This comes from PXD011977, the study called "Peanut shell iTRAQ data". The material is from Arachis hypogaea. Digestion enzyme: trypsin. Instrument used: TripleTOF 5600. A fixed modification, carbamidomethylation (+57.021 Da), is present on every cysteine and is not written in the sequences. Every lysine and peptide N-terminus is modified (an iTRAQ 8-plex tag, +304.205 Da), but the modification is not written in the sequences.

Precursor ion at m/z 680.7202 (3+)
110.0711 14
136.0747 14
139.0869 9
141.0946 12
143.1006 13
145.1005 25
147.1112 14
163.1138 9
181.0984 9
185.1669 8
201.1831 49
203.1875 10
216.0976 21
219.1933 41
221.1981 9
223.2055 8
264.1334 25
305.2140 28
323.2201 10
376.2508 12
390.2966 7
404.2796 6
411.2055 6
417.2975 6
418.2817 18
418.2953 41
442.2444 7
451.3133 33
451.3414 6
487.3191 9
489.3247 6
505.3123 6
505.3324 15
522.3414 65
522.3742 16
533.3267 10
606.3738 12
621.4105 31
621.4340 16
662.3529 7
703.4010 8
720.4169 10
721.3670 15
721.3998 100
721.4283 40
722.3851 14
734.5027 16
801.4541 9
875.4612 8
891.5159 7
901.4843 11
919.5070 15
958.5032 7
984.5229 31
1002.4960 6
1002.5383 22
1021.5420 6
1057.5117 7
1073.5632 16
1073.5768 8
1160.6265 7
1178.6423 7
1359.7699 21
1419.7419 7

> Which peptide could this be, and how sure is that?
#1 LSTDPTTASQLVAK, firm, 99%

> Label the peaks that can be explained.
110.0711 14 ?
136.0747 14 ?
139.0869 9 ?
141.0946 12 ?
143.1006 13 ?
145.1005 25 ?
147.1112 14 ?
163.1138 9 ?
181.0984 9 ?
185.1669 8 ?
201.1831 49 ?
203.1875 10 ?
216.0976 21 ?
219.1933 41 ?
221.1981 9 ?
223.2055 8 ?
264.1334 25 ?
305.2140 28 intact tag
323.2201 10 ?
376.2508 12 ?
390.2966 7 a1
404.2796 6 ?
411.2055 6 ?
417.2975 6 ?
418.2817 18 ?
418.2953 41 b1
442.2444 7 ?
451.3133 33 y1
451.3414 6 ?
487.3191 9 b2-H2O
489.3247 6 ?
505.3123 6 ?
505.3324 15 b2
522.3414 65 ?
522.3742 16 ?
533.3267 10 ?
606.3738 12 b3
621.4105 31 ?
621.4340 16 y3
662.3529 7 ?
703.4010 8 b4-H2O
720.4169 10 ?
721.3670 15 ?
721.3998 100 b4
721.4283 40 ?
722.3851 14 ?
734.5027 16 y4
801.4541 9 ?
875.4612 8 ?
891.5159 7 ?
901.4843 11 b6-H2O
919.5070 15 b6
958.5032 7 ?
984.5229 31 ?
1002.4960 6 ?
1002.5383 22 b7-H2O
1021.5420 6 ?
1057.5117 7 ?
1073.5632 16 ?
1073.5768 8 b8-H2O
1160.6265 7 b9-H2O
1178.6423 7 b9
1359.7699 21 ?
1419.7419 7 b11

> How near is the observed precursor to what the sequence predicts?
The m/z should be 680.7314 in theory, so the error is -16.5 ppm.

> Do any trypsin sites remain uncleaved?
No missed cleavages.